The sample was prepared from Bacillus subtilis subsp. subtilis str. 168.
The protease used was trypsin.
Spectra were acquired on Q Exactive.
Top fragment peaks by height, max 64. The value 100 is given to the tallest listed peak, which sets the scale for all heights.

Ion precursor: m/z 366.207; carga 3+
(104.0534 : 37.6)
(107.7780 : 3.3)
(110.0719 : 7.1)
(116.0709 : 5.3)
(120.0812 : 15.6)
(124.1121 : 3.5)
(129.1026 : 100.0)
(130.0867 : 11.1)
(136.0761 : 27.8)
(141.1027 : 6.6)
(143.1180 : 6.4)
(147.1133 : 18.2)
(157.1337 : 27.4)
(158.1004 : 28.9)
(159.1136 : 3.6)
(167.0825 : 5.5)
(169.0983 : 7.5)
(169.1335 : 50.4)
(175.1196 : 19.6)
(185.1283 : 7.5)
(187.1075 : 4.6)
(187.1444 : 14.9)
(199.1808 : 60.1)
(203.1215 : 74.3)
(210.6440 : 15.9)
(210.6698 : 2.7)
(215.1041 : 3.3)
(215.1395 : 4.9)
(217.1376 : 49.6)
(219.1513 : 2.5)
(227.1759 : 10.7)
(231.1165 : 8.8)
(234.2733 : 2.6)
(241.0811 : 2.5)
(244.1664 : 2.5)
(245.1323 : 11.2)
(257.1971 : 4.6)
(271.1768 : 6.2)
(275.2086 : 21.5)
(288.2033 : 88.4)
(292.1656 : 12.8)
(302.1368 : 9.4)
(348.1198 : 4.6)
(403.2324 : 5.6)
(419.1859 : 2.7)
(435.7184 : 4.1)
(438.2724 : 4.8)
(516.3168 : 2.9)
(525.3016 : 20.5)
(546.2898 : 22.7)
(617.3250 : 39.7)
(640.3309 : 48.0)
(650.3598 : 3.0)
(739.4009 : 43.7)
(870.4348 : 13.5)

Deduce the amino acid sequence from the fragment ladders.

Precursor: m/z 366.207; charge: 3+; neutral mass: 1095.599 Da.

Reading from the C-terminal end, the y series starts at water plus a proton (19.018):
y1 147.1133: +128.0955 = K
y2 275.2086: +128.0953 = K
y3 438.2724: +163.0638 = Y
y4 525.3016: +87.0292 = S
y5 640.3309: +115.0293 = D
y6 739.4009: +99.0700 = V
y7 870.4348: +131.0339 = M
Last y ion to whole peptide (MH+): 226.17 = possibly L/I + L/I

Putting the steps together: (226.17 Da)MVDSYKK. This is not a full sequence.

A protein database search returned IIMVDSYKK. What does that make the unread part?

226.17: II, 226.168 by calculation
Its calculated mass is 1095.600 Da, and the precursor gives 1095.599.

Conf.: 95%
Other candidates: LIMVDSYKK, 5%
Peaks accounted for, taking the likeliest candidate:
immonium M	104.0534
y1-18	129.1026
y1-17	130.0867
immonium Y	136.0761
y1	147.1133
a2	199.1808
b2	227.1759
y2-18	257.1971
y2	275.2086
int. VDS	302.1368
y3	438.2724
y4	525.3016
y5	640.3309
y6	739.4009
y7	870.4348